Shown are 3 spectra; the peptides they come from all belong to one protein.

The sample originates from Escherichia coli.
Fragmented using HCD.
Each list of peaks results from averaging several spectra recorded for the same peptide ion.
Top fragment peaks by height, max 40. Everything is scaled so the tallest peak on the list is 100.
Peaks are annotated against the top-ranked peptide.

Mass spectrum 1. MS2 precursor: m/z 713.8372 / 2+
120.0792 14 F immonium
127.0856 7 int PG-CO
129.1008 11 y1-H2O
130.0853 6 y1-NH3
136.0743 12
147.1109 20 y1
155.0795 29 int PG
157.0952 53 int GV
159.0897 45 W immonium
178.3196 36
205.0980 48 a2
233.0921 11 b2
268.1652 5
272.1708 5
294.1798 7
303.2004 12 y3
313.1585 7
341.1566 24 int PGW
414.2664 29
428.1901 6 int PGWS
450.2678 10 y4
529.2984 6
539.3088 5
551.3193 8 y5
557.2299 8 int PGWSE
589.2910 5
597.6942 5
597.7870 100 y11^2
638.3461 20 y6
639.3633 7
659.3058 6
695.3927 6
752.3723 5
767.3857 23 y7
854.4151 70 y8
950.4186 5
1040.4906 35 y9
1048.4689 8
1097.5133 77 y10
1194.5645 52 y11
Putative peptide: TMPGWSESTFGVK [0.99]

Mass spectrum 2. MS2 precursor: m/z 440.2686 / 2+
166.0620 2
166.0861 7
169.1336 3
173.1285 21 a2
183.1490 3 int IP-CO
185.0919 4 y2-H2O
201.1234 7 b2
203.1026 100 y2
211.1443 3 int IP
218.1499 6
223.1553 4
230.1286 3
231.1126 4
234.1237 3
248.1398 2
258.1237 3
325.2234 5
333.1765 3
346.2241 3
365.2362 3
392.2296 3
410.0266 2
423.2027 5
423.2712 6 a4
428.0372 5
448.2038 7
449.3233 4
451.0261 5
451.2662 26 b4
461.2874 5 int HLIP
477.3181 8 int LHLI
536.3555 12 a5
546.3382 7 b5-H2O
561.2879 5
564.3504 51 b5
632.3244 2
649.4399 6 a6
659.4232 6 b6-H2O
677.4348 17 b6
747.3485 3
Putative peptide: TVLHLIPS [0.98]

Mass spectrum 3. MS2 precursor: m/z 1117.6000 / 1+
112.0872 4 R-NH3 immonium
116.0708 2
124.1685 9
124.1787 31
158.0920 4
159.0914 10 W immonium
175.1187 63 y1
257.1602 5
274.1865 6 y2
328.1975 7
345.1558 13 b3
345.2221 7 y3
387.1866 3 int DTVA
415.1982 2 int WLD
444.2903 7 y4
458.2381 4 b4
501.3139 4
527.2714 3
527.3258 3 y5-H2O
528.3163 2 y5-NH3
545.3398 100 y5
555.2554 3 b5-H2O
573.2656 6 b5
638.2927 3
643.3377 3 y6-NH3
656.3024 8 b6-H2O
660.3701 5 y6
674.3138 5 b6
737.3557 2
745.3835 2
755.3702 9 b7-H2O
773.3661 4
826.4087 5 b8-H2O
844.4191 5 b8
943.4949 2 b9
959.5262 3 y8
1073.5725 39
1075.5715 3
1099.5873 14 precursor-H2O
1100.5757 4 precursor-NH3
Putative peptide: TGWLDTVAVR [0.99]

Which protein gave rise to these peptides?
Adenylosuccinate synthetase (purA, P0A7D4).

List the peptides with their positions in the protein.
TVLHLIPS (51-58), TGWLDTVAVR (308-317), TMPGWSESTFGVK (375-387).

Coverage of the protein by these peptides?
7% of the sequence (31 out of 432 residues).